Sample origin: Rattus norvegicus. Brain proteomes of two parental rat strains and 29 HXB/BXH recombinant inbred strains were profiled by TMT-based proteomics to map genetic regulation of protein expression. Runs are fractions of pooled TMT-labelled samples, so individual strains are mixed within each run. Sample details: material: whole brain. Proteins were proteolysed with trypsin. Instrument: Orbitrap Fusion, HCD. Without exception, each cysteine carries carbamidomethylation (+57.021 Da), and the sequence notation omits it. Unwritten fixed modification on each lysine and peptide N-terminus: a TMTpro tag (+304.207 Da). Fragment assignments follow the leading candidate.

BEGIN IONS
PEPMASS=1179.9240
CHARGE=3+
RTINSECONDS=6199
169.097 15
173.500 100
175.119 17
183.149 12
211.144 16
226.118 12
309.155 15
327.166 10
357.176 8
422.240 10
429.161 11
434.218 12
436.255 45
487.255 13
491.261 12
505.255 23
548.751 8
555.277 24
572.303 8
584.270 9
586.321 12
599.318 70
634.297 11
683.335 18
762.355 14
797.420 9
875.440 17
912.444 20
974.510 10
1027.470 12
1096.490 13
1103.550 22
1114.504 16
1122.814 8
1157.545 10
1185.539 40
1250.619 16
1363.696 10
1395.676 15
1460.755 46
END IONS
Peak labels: 175.12 is y1, 434.22 is y3, 505.26 is y4, 634.30 is y5, 762.36 is y6, 875.44 is y7, 974.51 is y8, 1103.55 is y9, 1250.62 is y10, 1363.70 is y11, 1460.76 is y12, 436.26 is b1, 599.32 is b2, 797.42 is b4, 912.44 is b5, 1027.47 is b6, 1114.50 is b7, 1185.54 is b8, 1395.68 is b10, 1096.49 is b7-H2O, 1157.55 is a8, 169.10 is AP internal, 183.15 is PL-CO internal, 211.14 is PL internal, 226.12 is QP internal, 327.17 is PAGT internal, 357.18 is LDQ internal, 429.16 is PTDD internal, 487.26 is PLFE internal, 555.28 is PAGTLD internal, 586.32 is PLFEV internal
Candidates:
#1 MYPTDDSAPLPAGTLDQPLFEVIQEAMQR	0.99
Molecular formula: C150[13C]7H246N36[15N]2O50S2; Calculated monoisotopic mass: 3536.7492 Da; Intensity explained: 76%; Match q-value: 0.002; Protein: Glycogen debranching enzyme (Agl, A6HVA9); Organism: Rattus norvegicus; Observed mass: 3536.750 Da; Order taken from the database: P3-T4, P9-L10, P11-Q17, M27-Q28